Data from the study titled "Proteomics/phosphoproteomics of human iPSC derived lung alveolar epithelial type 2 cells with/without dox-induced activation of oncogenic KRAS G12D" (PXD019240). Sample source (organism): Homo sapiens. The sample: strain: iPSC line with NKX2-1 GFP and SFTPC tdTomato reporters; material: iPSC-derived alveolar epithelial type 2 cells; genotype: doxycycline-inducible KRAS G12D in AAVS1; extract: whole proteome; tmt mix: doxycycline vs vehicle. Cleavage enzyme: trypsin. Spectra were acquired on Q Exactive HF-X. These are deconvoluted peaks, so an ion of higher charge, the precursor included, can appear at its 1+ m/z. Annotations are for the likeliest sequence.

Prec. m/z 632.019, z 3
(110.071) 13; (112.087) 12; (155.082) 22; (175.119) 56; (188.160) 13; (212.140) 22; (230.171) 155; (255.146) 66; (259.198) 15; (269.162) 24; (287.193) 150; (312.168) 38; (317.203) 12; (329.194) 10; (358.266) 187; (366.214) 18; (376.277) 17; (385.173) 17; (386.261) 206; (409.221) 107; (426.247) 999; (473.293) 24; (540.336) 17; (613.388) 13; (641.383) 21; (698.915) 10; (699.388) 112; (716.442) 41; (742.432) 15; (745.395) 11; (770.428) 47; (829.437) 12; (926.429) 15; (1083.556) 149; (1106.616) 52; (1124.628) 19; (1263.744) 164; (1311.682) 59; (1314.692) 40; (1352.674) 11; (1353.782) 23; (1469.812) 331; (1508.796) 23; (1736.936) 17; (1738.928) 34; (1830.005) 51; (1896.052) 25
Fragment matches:
175.119	y1
329.194	y3
426.247	y4
1124.628	y8
1508.796	y12
287.193	b1
386.261	b2
540.336	b4
641.383	b5
770.428	b6
1353.782	b9
255.146	y2-NH3
312.168	y3-NH3
409.221	y4-NH3
1106.616	y8-H2O
259.198	a1
358.266	a2
613.388	a5
742.432	a6
155.082	int. PG
385.173	int. PGTE
473.293	int. K[+229.1629]D
699.388	int. PEK[+229.1629]D
112.087	immonium R-NH3
230.171	cleaved tag
Plausible peptides:
#1 [+229.1629]-GVPGTEPEK[+229.1629]DPGPR	0.99
Molecular formula: C77[13C]8H138N20[15N]2O26; Calculated monoisotopic mass: 1893.0362 Da; Intensity explained: 69%; Cleavages seen: 9 of 13; Measured neutral mass: 1893.035 Da; Residues the ladder does not order: P3-G4, P7-K9, G12-P13